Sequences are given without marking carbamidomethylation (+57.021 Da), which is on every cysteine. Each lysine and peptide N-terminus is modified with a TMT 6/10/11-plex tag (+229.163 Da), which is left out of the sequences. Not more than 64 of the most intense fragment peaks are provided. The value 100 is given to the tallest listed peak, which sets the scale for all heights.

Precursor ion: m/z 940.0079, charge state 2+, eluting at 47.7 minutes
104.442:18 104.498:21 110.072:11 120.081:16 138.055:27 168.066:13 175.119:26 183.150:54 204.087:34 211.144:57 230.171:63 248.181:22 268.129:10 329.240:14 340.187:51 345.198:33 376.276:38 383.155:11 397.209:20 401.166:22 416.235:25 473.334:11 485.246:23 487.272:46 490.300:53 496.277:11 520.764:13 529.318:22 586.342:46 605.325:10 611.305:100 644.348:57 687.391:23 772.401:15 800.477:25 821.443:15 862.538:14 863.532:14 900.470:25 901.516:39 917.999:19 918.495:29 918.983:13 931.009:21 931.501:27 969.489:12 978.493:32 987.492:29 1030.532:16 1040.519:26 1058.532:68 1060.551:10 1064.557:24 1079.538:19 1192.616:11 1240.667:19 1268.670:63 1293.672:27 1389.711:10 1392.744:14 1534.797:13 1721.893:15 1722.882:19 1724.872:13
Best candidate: DAAVTLTPFEDTLTR - 99%
Precursor mass error: +4.0 ppm; Backbone bonds with an ion: 10 of 14; Observed mass: 1878.001 Da; Residues whose order the peaks leave open: P8-E10, T12-T14
Peak assignments:
230.171,cleaved tag
490.300,y4
487.272,b3
586.342,b4
901.516,b7
345.198,b1
978.493,y8
931.501,precursor-NH3++
1293.672,y11
175.119,y1
800.477,b6
416.235,b2
687.391,b5
931.009,precursor-H2O++
1079.538,y9
120.081,imm(F)
1392.744,y12
1192.616,y10
1389.711,b11
605.325,y5

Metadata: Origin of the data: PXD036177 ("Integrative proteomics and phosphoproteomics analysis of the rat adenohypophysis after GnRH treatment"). The sample originates from Rattus norvegicus. The sample: material: adenohypophysis; multiplexed conditions: negative control and GnRH (gonadorelin) treated. Digested with trypsin. Recorded with HCD fragmentation (instrument: Q Exactive HF).